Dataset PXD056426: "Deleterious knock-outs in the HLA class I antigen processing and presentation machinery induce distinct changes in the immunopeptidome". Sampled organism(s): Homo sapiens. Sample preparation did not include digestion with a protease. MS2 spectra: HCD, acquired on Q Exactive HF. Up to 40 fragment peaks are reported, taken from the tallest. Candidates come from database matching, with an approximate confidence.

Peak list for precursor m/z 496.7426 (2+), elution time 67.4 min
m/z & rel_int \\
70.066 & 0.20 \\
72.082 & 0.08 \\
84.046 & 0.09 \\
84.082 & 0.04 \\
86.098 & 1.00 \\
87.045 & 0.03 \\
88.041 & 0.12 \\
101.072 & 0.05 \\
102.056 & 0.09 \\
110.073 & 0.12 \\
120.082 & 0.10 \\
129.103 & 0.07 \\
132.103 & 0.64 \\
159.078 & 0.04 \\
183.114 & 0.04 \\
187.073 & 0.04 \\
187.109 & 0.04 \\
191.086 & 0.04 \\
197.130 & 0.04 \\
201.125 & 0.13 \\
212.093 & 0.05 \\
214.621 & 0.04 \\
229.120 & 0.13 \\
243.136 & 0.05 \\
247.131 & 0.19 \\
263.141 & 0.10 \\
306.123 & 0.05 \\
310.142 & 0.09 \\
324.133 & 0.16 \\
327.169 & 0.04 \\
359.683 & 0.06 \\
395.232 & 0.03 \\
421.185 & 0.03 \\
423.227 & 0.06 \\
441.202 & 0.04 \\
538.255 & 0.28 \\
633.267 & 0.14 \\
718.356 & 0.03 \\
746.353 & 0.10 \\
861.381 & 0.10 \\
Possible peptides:
  GEHPPDLDL (very high)
Modifications: none | Protein's organism: Homo sapiens | Order taken from the database: G1-E2, P5-D6
Ions assigned: [(70.066, "immonium P"), (84.046, "immonium E-H2O"), (86.098, "immonium L/I"), (88.041, "immonium D"), (102.056, "immonium E"), (110.073, "immonium H"), (132.103, "y1"), (159.078, "a2"), (187.073, "b2"), (229.120, "y2-H2O"), (247.131, "y2"), (306.123, "b3-H2O"), (310.142, "int. PPD"), (324.133, "b3"), (421.185, "b4"), (423.227, "int. PPDL"), (441.202, "int. PDLD"), (538.255, "int. PPDLD"), (633.267, "b6"), (718.356, "a7"), (746.353, "b7"), (861.381, "b8")]